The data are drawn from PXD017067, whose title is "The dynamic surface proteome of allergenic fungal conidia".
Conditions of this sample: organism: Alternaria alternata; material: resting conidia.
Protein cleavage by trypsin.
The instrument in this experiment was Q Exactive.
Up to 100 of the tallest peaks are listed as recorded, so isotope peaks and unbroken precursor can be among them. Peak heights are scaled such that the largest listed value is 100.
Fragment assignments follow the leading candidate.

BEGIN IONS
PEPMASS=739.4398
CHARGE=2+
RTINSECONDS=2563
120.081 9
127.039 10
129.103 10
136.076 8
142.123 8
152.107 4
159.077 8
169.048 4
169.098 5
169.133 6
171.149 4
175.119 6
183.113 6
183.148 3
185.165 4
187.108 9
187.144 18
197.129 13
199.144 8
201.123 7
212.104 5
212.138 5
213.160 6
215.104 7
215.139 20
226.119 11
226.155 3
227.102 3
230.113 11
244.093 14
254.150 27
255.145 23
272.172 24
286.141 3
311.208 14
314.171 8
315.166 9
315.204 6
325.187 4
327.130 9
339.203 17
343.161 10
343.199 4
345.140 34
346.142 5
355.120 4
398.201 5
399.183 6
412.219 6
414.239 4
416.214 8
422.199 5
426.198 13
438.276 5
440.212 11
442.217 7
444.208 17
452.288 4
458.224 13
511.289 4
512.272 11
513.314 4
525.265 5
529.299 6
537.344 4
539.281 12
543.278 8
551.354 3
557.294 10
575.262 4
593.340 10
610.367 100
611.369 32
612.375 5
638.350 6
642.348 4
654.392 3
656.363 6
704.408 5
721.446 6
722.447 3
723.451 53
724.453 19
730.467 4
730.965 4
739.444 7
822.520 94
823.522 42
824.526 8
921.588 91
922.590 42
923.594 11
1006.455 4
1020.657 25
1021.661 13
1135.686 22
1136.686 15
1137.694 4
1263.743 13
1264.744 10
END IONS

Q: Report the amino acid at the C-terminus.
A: R (arginine).

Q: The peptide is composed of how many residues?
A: Residues: 15.

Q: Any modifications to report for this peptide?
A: No reportable modification.

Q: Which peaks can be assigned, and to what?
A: 159.08 is internal TG | 169.10 is internal PA | 171.15 is internal VV-CO | 175.12 is y1 | 185.17 is internal VI-CO | 187.11 is internal DV-CO | 187.14 is a2 | 197.13 is b2-H2O | 199.14 is internal VV | 212.10 is internal TGA-H2O | 213.16 is internal VI | 215.10 is internal DV | 215.14 is b2 | 226.12 is internal PAG | 230.11 is internal TGA | 244.09 is internal GAD | 254.15 is b3-H2O | 255.15 is y2-NH3 | 272.17 is y2 | 286.14 is internal ADV | 314.17 is internal DVV | 315.20 is a4 | 325.19 is b4-H2O | 339.20 is internal IPAG | 343.16 is internal GADV | 343.20 is b4 | 345.14 is internal TGAD | 346.14 is internal TGAD isotope | 440.21 is b5-H2O | 458.22 is b5 | 513.31 is y5 | 529.30 is a6 | 539.28 is b6-H2O | 557.29 is b6 | 593.34 is y6-NH3 | 610.37 is y6 | 611.37 is y6 isotope | 612.38 is y6 2nd isotope | 638.35 is b7-H2O | 656.36 is b7 | 723.45 is y7 | 724.45 is y7 isotope | 739.44 is parent++ | 822.52 is y8 | 823.52 is y8 isotope | 824.53 is y8 2nd isotope | 921.59 is y9 | 922.59 is y9 isotope | 923.59 is y9 2nd isotope | 1020.66 is y10 | 1021.66 is y10 isotope | 1135.69 is y11 | 1136.69 is y11 isotope | 1137.69 is y11 2nd isotope | 1263.74 is y13 | 1264.74 is y13 isotope

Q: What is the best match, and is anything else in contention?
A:
* LTGADVVVIPAGIPR	very strong

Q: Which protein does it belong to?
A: Malate dehydrogenase (AA0117_g4160, A0A177DKQ6, Alternaria alternata), residues 68 to 82; it is shared, with other genes numbering 1.